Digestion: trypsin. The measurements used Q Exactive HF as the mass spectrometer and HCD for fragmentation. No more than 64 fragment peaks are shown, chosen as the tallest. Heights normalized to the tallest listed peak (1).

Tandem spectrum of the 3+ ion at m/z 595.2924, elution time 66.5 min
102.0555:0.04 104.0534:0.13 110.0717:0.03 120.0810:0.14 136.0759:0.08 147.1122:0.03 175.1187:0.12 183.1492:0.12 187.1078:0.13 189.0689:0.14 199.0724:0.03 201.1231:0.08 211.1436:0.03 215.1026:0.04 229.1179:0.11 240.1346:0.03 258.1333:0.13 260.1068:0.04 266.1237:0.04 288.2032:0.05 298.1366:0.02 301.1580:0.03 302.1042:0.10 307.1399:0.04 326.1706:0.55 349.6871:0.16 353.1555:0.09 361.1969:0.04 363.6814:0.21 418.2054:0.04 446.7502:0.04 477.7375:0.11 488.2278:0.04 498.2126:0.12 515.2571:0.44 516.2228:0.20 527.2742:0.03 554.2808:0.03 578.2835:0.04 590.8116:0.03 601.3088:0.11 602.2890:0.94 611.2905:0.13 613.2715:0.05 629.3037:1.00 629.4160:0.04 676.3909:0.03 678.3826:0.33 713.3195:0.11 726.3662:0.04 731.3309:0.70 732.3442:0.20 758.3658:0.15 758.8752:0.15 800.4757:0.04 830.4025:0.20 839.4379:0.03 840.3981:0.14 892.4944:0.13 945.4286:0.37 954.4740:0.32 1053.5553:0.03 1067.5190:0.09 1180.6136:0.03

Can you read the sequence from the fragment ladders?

For precursor m/z 595.2924 and charge 3+: neutral mass 1782.855 Da.

Starting from water plus a proton (19.018), the y series reads from the C-terminus:
y1 175.1187: +156.1009 = R
y3 418.2054: +243.0867 = possibly D + Q, or E + N, or G + W (order not shown)
y4 515.2571: +97.0517 = P
y5 602.2890: +87.0319 = S
y6 731.3309: +129.0419 = E
y7 830.4025: +99.0716 = V
y8 945.4286: +115.0261 = D
From the final y ion to the full peptide (MH+): 838.43 = an unread stretch

Stepping through the b ions from the N-terminus, beginning from a proton (1.007):
b ion 266.1237: +265.1164 = possibly H + Q (order not shown)
b ion 353.1555: +87.0318 = S
b ion 516.2228: +163.0673 = Y
b ion 629.3037: +113.0809 = L/I
b ion 726.3662: +97.0625 = P
b ion 839.4379: +113.0717 = L/I
b ion 954.4740: +115.0361 = D
b ion 1053.5553: +99.0813 = V

These steps get as far as {265.1164}SYLPLDVESP{243.0867}R, leaving the gaps open. L = Leu or Ile.

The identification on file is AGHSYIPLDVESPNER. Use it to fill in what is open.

Gap 265.1164 -> AGH (265.117)
Gap 243.0867 -> NE (243.086)
Whole peptide: calculated 1782.854 Da, measured 1782.855.

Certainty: 99%
Assignments:
175.1187 → y1
418.2054 → y3
515.2571 → y4
258.1333 → y4^2
602.2890 → y5
731.3309 → y6
830.4025 → y7
945.4286 → y8
578.2835 → y10^2
266.1237 → b3
353.1555 → b4
516.2228 → b5
629.3037 → b6
726.3662 → b7
363.6814 → b7^2
839.4379 → b8
954.4740 → b9
477.7375 → b9^2
1053.5553 → b10
527.2742 → b10^2
713.3195 → y6-18
498.2126 → b5-18
611.2905 → b6-18
732.3442 → b14-17^2
488.2278 → a5
601.3088 → a6
183.1492 → internal IP-28
187.1078 → internal DV-28
201.1231 → internal LD-28
211.1436 → internal IP
215.1026 → internal DV
229.1179 → internal LD
326.1706 → internal PLD
554.2808 → internal PLDVE
102.0555 → imm(E)
110.0717 → imm(H)
136.0759 → imm(Y)